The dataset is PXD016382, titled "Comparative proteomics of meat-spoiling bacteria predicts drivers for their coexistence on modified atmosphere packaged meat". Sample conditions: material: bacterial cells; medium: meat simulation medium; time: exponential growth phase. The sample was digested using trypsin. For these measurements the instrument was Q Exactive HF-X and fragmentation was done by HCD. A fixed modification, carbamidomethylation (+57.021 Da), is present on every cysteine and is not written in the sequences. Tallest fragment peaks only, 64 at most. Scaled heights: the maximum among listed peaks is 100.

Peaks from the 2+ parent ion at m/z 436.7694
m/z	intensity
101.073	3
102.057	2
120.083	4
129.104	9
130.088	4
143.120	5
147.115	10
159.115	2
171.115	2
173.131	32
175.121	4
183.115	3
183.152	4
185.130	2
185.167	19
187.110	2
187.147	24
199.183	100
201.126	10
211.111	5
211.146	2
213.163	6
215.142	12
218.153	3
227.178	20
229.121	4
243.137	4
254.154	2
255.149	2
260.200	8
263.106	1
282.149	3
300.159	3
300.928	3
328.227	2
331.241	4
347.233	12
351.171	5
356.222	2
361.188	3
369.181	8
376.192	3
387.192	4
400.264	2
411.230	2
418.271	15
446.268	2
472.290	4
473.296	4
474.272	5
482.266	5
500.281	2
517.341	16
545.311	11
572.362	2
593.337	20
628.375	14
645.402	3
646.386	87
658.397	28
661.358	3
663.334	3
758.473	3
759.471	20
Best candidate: TLLAIGER
Posterior probability: 99%
Calculated monoisotopic mass: 871.5127 Da; Matched intensity: 15%; Bonds covered: 5 of 7; Protein: Helix-turn-helix transcriptional regulator (RAK27_12895, A0AAW9K5S5); Protein positions: 47-54; Protein's organism: Carnobacterium maltaromaticum; Neutral mass: 871.524 Da; Stretches of unproven order: T1-L2, G6-E7
Assignments:
102.057 immonium E
175.121 y1
187.147 a2
215.142 b2
328.227 b3
361.188 y3
474.272 y4
545.311 y5
658.397 y6